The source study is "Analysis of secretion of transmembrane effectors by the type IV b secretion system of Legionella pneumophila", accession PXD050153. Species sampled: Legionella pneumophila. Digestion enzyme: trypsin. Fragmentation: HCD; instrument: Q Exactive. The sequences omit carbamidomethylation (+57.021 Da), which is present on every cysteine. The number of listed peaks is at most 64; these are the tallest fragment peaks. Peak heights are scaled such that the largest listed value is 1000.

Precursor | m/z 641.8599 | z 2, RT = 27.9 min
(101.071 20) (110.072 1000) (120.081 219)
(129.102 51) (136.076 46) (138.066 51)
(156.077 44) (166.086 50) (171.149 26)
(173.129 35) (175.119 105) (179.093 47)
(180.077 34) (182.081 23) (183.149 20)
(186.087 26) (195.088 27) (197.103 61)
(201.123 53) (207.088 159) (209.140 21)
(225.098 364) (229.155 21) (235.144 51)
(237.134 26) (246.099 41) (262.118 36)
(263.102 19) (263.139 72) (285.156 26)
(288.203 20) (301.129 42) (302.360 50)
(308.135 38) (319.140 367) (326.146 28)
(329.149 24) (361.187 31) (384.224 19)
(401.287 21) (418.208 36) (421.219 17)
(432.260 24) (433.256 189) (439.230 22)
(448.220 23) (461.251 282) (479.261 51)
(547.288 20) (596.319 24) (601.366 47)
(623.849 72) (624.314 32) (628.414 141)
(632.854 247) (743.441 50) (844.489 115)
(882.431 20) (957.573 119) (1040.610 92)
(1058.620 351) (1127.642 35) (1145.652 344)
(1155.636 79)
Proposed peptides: {"HSTLTDNLLLR": 0.99}
Chemical formula: C55H95N17O18
Precursor error: +0.9 ppm
Explained intensity: 57%
Bonds covered: 9 of 10
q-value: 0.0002
Protein: Calmodulin-dependent glutamylase SidJ (sidJ, Q5ZTK6)
Species: Legionella pneumophila
Precursor neutral mass: 1281.705 Da
Cleavage: one end was not made by the enzyme
Peaks accounted for: 175.119 = y(1), 288.203 = y(2), 401.287 = y(3), 628.414 = y(5), 743.441 = y(6), 844.489 = y(7), 957.573 = y(8), 1058.620 = y(9), 1145.652 = y(10), 225.098 = b(2), 326.146 = b(3), 439.230 = b(4), 882.431 = b(8), 1040.610 = y(9)-H2O, 1127.642 = y(10)-H2O, 207.088 = b(2)-H2O, 308.135 = b(3)-H2O, 421.219 = b(4)-H2O, 197.103 = a(2), 632.854 = precursor-H2O²⁺, 110.072 = immonium H